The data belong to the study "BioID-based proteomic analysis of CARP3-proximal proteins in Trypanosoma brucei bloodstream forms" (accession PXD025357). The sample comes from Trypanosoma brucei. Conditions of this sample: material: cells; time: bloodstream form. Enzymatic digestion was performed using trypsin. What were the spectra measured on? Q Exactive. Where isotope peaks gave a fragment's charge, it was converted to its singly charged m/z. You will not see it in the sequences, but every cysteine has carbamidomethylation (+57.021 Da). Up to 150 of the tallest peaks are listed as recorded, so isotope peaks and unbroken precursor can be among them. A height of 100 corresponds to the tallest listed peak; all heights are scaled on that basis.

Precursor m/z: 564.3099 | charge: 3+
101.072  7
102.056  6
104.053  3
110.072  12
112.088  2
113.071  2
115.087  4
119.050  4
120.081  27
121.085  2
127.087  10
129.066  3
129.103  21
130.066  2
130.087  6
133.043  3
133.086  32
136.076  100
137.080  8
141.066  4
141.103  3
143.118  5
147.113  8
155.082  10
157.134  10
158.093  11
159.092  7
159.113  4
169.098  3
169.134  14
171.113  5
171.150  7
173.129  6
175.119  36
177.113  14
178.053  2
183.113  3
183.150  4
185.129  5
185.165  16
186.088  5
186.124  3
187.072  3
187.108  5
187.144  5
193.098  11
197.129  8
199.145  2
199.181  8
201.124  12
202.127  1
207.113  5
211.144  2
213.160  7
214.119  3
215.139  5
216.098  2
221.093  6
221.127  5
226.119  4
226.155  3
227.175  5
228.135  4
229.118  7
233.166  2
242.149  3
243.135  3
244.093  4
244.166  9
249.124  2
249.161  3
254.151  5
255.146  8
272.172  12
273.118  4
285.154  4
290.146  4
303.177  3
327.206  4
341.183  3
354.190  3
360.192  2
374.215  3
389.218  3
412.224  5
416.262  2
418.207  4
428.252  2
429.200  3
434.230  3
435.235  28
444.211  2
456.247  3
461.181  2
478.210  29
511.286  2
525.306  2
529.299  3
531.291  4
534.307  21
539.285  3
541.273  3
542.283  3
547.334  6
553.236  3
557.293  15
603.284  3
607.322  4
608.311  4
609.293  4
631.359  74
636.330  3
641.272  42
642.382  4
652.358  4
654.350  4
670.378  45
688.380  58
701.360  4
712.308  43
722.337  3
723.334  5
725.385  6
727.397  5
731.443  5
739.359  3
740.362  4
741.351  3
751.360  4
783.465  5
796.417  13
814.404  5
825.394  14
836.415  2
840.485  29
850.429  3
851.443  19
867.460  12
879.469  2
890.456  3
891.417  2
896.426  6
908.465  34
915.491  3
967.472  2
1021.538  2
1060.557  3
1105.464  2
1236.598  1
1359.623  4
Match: KGEELLIGYGPVYPR [firm, 99%]
Chemical formula: C79H123N19O22
Share of listed intensity explained: 50%
Source protein: SET domain-containing protein (Tb03.3K10.450, Q57V49)
Location: 313-327
Taxon: Trypanosoma brucei
Measured neutral mass: 1689.908 Da
Order taken from the database: K1-G2
Assignments: 102.056 = E immonium | 112.088 = R-NH3 immonium | 127.087 = int GP-CO | 136.076 = Y immonium | 137.080 = Y immonium iso1 | 143.118 = int IG-CO | 155.082 = int GP | 158.093 = y1-NH3 | 169.098 = b2-NH3 | 169.134 = int PV-CO | 171.113 = int IG | 175.119 = y1 | 186.124 = b2 | 187.072 = int GE | 193.098 = int GY-CO | 197.129 = int PV | 199.181 = int LL-CO | 215.139 = int EL-CO | 221.093 = int GY | 227.175 = int LL | 243.135 = int EL | 254.151 = int GPV | 255.146 = y2-NH3 | 272.172 = y2 | 360.192 = int PVY | 418.207 = y3-NH3 | 429.200 = int GEEL | 435.235 = y3 | 444.211 = b4 | 529.299 = a5 | 534.307 = y4 | 539.285 = b5-H2O | 557.293 = b5 | 631.359 = y5 | 642.382 = a6 | 670.378 = b6 | 688.380 = y6 | 783.465 = b7 | 840.485 = b8 | 851.443 = y7 | 908.465 = y8